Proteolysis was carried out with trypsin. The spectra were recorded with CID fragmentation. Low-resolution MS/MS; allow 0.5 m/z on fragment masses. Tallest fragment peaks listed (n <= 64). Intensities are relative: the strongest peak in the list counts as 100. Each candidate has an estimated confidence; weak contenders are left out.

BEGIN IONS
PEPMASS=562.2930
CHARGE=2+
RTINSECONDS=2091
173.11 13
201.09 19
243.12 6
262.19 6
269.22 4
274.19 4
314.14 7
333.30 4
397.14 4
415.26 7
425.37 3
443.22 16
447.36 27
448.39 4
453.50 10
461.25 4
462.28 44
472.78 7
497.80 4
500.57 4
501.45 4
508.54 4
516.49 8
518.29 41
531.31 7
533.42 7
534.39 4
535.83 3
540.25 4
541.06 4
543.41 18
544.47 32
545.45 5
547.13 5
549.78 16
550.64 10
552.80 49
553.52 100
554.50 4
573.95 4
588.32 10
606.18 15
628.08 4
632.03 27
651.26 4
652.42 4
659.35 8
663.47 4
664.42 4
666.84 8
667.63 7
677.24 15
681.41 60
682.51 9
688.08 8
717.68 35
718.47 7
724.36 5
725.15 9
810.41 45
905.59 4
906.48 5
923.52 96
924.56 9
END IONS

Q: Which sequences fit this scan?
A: TVLEYANTGR, confident

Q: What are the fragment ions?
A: 173.11 (a2) | 201.09 (b2) | 314.14 (b3) | 333.30 (y3) | 415.26 (a4) | 425.37 (b4-H2O) | 443.22 (b4) | 447.36 (y4) | 448.39 (y4 M+1) | 453.50 (y8-H2O++) | 462.28 (y8++) | 518.29 (y5) | 553.52 (precursor-H2O++) | 588.32 (b5-H2O) | 606.18 (b5) | 659.35 (b6-H2O) | 663.47 (y6-H2O) | 677.24 (b6) | 681.41 (y6) | 682.51 (y6 M+1) | 810.41 (y7) | 905.59 (y8-H2O) | 906.48 (y8-NH3) | 923.52 (y8) | 924.56 (y8 M+1)